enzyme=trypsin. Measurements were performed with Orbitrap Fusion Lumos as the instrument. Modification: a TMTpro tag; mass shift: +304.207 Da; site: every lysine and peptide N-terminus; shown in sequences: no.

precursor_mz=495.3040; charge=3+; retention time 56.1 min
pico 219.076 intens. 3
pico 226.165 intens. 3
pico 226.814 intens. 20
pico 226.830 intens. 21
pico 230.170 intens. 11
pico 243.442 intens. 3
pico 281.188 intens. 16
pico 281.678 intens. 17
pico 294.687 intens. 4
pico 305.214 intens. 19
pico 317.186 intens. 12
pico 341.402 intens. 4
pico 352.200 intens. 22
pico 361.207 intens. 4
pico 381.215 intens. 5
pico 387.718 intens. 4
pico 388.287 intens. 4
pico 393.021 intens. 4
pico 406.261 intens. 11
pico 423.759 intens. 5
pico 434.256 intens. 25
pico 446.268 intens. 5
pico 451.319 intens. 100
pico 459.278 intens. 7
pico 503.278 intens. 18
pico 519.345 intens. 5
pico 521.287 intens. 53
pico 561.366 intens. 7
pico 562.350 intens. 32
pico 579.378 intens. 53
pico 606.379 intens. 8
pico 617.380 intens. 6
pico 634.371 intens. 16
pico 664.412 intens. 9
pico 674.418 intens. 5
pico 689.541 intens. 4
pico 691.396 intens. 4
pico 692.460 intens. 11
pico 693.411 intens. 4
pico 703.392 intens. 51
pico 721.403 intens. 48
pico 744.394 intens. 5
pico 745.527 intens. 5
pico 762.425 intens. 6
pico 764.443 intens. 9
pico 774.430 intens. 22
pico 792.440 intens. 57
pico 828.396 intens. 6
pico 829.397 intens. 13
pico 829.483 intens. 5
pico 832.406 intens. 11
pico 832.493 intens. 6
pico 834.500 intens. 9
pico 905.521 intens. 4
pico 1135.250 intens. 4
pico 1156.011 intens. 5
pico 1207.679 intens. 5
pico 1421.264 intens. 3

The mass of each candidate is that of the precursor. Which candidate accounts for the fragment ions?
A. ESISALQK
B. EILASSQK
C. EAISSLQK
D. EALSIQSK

Answer: A
Ion matches (b and y): 10 for A, 5 for B, 7 for C and 3 for D.

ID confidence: 99%
Ion assignments: 451.319 (y1); 792.440 (b5); 521.287 (b2); 579.378 (y2); 703.392 (b4-H2O); 721.403 (b4); 562.350 (y2-NH3); 434.256 (b1); 774.430 (b5-H2O); 305.214 (whole tag); 503.278 (b2-H2O); 281.678 (y2-NH3 2+); 634.371 (b3); 406.261 (a1); 692.460 (y3); 764.443 (a5); 606.379 (a3); 561.366 (y2-H2O); 693.411 (a4); 905.521 (b6); 226.165 (y1 2+)